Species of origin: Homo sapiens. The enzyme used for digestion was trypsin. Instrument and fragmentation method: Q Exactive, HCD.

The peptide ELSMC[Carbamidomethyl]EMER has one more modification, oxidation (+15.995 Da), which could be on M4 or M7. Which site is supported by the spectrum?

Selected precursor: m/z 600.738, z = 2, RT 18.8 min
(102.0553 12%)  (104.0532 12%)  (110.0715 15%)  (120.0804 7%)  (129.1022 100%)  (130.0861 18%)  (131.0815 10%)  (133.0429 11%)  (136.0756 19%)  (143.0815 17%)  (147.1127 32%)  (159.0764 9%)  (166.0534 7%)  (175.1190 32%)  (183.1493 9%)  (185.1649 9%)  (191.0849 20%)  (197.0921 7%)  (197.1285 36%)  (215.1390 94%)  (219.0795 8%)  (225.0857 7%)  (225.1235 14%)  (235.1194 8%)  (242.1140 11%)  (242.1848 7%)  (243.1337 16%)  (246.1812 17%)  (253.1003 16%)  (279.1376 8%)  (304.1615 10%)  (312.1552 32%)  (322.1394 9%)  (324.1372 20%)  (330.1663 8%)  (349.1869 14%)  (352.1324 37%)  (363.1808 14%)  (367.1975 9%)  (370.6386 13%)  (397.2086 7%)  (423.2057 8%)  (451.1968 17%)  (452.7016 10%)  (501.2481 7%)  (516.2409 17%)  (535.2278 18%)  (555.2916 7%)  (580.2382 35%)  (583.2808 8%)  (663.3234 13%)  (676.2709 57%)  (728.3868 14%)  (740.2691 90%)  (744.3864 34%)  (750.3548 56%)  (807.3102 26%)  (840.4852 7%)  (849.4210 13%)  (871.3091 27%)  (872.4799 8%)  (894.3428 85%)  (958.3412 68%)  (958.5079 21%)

Putting the modification on M7 matches y3 at 451.1968, y4 at 580.2382 and y5 at 740.2691; putting it on M4 does not. The site is M7, and the peptide is written ELSMC[Carbamidomethyl]EM[Oxidation]ER.

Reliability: secure, 99%
Annotated peaks: y1 175.12, y2 304.16, y3 451.20, y4 580.24, y5 740.27, y5 2+ 370.64, y6 871.31, y7 958.34, b2 243.13, b3 330.17, y4-CH4SO 516.24, y5-CH4SO 676.27, y6-CH4SO 807.31, y7-CH4SO 894.34, b2-H2O 225.12, b3-H2O 312.16, a1 102.06, a2 215.14, Imm-M 104.05, Imm-C(cam) 133.04